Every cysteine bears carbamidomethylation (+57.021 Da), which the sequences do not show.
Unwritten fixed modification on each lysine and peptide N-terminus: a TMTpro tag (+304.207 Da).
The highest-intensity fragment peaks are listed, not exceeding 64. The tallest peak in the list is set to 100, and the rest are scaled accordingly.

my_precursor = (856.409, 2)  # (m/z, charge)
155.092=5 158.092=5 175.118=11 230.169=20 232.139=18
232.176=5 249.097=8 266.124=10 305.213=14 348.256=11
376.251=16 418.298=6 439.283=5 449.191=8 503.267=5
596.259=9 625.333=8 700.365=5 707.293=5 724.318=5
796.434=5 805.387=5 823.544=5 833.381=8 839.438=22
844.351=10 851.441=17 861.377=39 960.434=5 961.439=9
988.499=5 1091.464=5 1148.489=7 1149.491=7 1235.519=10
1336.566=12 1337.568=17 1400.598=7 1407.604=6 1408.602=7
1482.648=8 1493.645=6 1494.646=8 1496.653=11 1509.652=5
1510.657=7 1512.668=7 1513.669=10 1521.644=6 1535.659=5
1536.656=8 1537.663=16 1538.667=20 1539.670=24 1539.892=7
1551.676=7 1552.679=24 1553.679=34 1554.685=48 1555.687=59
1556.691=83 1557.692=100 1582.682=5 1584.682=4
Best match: ATSGTEHQFCGGR [confident]
Theoretical neutral mass: 1710.8069 Da
Explained intensity: 26%
Cleavages seen: 10 of 12
Protein: Procollagen C-endopeptidase enhancer 1 (PCOLCE, Q15113)
Protein positions: 150-162
Precursor neutral mass: 1710.803 Da
Residues the ladder does not order: T5-E6, C10-G11
Fragment assignments: 158.092: y1-NH3, 175.118: y1, 232.139: y2, 305.213: tag ion, 348.256: a1, 376.251: b1, 449.191: y4, 596.259: y5, 707.293: y6-NH3, 724.318: y6, 844.351: y7-NH3, 851.441: b6, 861.377: y7, 988.499: b7, 1091.464: y9, 1148.489: y10, 1149.491: y10 isotope, 1235.519: y11, 1336.566: y12, 1337.568: y12 isotope

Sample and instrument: The material is from Homo sapiens. Conditioned medium (secretome) of IMR-90 fibroblasts; trypsin digestion, TMT labelling, pooling and fractionation; LC-MS/MS on an Orbitrap Fusion Lumos. Recorded for this sample: strain: IMR-90; material: lung fibroblast culture supernatant (secretome); method: TMT multiplexed, Orbitrap Fusion Lumos; extract: tryptic peptides. Protein cleavage by trypsin.